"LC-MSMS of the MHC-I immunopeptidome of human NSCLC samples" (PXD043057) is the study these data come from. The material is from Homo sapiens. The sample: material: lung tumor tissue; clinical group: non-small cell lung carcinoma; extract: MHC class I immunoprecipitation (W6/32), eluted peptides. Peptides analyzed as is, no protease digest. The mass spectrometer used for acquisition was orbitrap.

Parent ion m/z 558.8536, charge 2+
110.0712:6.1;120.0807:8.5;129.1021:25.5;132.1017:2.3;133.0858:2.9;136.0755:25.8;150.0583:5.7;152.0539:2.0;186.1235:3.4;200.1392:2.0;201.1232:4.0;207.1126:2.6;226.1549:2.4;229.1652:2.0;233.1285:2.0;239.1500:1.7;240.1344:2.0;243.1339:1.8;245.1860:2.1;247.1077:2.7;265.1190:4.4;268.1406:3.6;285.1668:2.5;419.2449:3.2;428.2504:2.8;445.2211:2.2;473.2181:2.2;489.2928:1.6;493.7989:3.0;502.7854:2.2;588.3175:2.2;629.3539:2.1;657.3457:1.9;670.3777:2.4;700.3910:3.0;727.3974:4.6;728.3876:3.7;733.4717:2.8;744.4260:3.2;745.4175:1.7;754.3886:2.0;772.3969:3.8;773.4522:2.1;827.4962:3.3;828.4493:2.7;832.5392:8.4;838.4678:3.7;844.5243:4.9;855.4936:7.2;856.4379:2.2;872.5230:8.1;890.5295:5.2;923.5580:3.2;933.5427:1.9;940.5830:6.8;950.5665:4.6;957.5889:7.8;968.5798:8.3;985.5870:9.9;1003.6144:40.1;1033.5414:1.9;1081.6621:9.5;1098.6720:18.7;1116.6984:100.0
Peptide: QRVFRGKLL
How sure: very high
Mods: none; Chemical formula: C51H89N17O11; Calculated mass: 1115.6927 Da; Intensity explained: 40%; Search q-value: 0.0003; Source protein: Protein TFG (TFG, Q92734); Residues: 41-49; Species: Homo sapiens; Neutral mass: 1115.693 Da; Residues the ladder does not order: Q1-R2, F4-G6
Marked peaks:
y1: 132.10
y2: 245.19
y6: 733.47
y7: 832.54
b2: 285.17
b6: 744.43
b7: 872.52
b2-NH3: 268.14
b5-NH3: 670.38
b6-NH3: 727.40
b7-NH3: 855.49
b7-NH3++: 428.25
b8-NH3: 968.58
a7: 844.52
p: 1116.70
F immonium: 120.08